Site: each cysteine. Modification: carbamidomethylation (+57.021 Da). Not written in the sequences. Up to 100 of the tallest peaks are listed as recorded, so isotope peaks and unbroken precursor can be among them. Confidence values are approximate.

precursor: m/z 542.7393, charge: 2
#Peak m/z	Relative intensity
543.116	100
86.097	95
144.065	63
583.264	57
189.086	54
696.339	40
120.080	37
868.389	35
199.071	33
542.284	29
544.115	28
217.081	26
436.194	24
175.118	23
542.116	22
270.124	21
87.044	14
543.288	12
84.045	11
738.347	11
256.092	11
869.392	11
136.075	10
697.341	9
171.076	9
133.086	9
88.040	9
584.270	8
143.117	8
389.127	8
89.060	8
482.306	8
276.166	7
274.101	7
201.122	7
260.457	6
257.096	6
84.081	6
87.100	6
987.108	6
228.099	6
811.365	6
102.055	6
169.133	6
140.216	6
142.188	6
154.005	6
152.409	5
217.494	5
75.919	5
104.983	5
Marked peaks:
| m/z | ion |
|---|---|
| 86.097 | immonium L/I |
| 87.100 | immonium L/I isotope |
| 88.040 | a1 |
| 120.080 | immonium F |
| 175.118 | y1 |
| 189.086 | a2 |
| 199.071 | b2-H2O |
| 217.081 | b2 |
| 256.092 | b3-H2O |
| 274.101 | b3 |
| 276.166 | y2 |
| 389.127 | b4 |
| 436.194 | y3 |
| 583.264 | y4 |
| 584.270 | y4 isotope |
| 696.339 | y5 |
| 697.341 | y5 isotope |
| 811.365 | y6 |
| 868.389 | y7 |
| 869.392 | y7 isotope |
Interpretation: DTGN(deam)LFCTR (tentative, 55%) / DTGDIFCTR (tentative, 45%)
Precursor neutral mass: 1083.464 Da

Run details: The sample material stems from Homo sapiens. The proteins underwent trypsin digestion. Fragmentation used: HCD.